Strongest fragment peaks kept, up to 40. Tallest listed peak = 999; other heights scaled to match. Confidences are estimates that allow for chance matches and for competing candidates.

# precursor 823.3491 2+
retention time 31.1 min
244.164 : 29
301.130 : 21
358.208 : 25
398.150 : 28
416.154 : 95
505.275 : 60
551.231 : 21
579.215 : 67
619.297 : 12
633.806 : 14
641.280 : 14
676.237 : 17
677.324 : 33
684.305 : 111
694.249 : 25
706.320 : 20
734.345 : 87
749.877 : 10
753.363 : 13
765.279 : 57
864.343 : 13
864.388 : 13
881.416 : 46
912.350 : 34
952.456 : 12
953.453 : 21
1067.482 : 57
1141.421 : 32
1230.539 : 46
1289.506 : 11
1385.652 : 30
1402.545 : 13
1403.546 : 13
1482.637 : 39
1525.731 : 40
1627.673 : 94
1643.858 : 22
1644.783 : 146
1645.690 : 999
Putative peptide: YDHYDAFGGDFNPK
P(correct): 99%
Modified residues: none | Monoisotopic mass: 1644.6845 Da | Mass error: -0.5 ppm | Cleavages seen: 11 of 13 | Protein: TonB-dependent receptor (CCNA_00615, A0A0H3C5V2) | Location: 639-652 | Order taken from the database: G9-D10, P13-K14
Identified fragments:
244.164,y2
358.208,y3
398.150,b3-18
416.154,b3
505.275,y4
579.215,b4
676.237,b5-18
677.324,y6
684.305,y12^2+
694.249,b5
734.345,y7
765.279,b6
864.388,y8-17
881.416,y8
912.350,b7
952.456,y9
1067.482,y10
1141.421,b10
1230.539,y11
1402.545,b12
1403.546,b12 13C
1482.637,y13
1645.690,prec

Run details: Sample organism: Caulobacter vibrioides NA1000. Experimental condition: strain: NA1000; material: whole cells. The digest was prepared with trypsin. MS used: timsTOF Pro.